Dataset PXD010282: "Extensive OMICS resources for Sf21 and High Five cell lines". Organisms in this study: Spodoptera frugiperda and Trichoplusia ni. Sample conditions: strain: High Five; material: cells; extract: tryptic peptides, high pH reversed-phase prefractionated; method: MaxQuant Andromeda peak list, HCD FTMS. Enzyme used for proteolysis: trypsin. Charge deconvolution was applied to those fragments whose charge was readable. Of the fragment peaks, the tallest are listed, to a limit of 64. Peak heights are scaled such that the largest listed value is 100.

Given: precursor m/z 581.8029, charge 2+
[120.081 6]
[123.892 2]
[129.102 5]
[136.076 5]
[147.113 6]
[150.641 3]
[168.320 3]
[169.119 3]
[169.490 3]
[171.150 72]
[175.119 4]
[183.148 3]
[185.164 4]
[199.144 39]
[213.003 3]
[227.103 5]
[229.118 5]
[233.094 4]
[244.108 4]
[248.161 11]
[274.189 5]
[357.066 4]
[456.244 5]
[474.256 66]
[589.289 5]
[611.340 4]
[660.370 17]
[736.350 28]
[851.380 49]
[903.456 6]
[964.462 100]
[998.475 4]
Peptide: VVLDFDPETK (confidence 0.99)
Modified residues: none; Molecular formula: C53H83N11O18; Precursor error: -0.4 ppm; Matched intensity: 84%; Backbone bonds with an ion: 7 of 9; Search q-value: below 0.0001; Observed mass: 1161.591 Da
Interpreted peaks:
  120.081 imm F
  129.102 y1-H2O
  147.113 y1
  171.150 a2
  199.144 b2
  227.103 internal PE
  229.118 internal LD
  248.161 y2
  456.244 y4-H2O
  474.256 y4
  589.289 y5
  736.350 y6
  851.380 y7
  964.462 y8
  998.475 b9-H2O